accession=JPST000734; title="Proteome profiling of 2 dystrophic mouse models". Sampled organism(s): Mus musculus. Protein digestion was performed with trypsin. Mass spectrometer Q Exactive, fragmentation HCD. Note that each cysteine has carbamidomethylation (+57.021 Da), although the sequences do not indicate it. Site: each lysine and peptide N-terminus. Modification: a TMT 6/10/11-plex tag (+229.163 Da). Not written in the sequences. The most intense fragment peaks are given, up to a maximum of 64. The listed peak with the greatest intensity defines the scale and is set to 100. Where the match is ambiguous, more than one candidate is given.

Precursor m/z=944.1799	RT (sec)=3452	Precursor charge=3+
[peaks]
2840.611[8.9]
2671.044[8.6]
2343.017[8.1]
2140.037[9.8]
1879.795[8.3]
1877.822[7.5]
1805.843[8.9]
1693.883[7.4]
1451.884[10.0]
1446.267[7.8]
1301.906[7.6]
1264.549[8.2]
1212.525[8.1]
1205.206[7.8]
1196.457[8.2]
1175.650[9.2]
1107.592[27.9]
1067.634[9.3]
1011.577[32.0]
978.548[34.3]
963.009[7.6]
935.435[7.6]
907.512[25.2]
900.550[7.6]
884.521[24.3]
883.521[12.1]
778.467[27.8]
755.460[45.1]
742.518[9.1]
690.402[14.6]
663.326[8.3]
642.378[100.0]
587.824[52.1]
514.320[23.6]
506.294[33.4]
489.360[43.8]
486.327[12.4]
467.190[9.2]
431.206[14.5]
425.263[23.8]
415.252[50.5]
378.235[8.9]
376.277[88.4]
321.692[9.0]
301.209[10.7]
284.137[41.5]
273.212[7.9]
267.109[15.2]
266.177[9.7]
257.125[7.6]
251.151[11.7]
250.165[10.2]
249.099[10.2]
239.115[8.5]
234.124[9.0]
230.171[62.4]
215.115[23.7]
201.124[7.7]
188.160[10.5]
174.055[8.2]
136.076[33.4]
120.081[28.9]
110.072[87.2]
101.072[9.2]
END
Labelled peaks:
| m/z | ion |
|---|---|
| 376.277 | y1 +K |
| 489.360 | y2 +I |
| 778.467 | y4 +AW[+31.9898] |
| 907.512 | y5 +E |
| 978.548 | y6 +A |
| 1107.592 | y7 +E |
| 301.209 | b1 +A |
| 415.252 | b2 +N |
| 514.320 | b3 +V |
| 642.378 | b4 +Q |
| 755.460 | b5 +L |
| 883.521 | b6 +Q |
| 1011.577 | b7 +Q |
| 690.402 | y3-NH3 |
| 273.212 | a1 |
| 486.327 | a3 |
| 239.115 | HE-CO internal |
| 249.099 | HE-H2O internal |
| 251.151 | LH internal |
| 257.125 | QQ internal |
| 267.109 | HE internal |
| 467.190 | HEAE internal |
| 101.072 | immonium Q |
| 110.072 | immonium H |
| 136.076 | immonium Y |
| 230.171 | tag ion |
Peptide call: ANVQLQQYLADLHEAEAW[+31.9898]IK
Certainty: 90%
Share of listed intensity explained: 62%